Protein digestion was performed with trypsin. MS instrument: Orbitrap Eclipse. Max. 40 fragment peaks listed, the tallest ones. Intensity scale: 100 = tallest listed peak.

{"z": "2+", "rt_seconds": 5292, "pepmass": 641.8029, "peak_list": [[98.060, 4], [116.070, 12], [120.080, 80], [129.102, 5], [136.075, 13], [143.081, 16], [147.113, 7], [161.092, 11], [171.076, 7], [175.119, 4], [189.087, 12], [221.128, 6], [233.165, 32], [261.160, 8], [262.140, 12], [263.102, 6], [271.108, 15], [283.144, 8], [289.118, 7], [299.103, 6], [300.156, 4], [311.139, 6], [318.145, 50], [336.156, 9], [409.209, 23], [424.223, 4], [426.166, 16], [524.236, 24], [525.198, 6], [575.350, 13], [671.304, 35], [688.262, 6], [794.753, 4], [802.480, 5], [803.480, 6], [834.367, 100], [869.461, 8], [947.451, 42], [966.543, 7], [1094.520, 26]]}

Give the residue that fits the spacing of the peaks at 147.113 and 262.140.
For a gap of 115.027, the match is aspartate (D), with residue mass 115.027.

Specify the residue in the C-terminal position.
Lysine, i.e. K.

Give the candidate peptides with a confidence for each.
1. STFIYFDFDK	high, 99%

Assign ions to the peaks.
120.080 [imm(F)], 129.102 [y1-H2O], 136.075 [imm(Y)], 147.113 [y1], 161.092 [a2], 171.076 [b2-H2O], 189.087 [b2], 233.165 [FI-CO internal], 261.160 [FI internal], 262.140 [y2], 263.102 [FD internal], 283.144 [YF-CO internal], 311.139 [YF internal], 318.145 [b3-H2O], 336.156 [b3], 409.209 [y3], 424.223 [FIY internal], 426.166 [YFD internal], 524.236 [y4], 525.198 [FDFD internal], 671.304 [y5], 834.367 [y6], 947.451 [y7], 1094.520 [y8]

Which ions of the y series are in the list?
y1, y2, y3, y4, y5, y6, y7 and y8.

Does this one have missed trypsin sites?
Missed sites: 0.

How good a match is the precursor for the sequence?
A theoretical m/z of 641.8032 puts the error at -0.4 ppm.

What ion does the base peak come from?
The ion at m/z 834.367 is y6, corresponding to the last 6 residues (YFDFDK), charge 1+.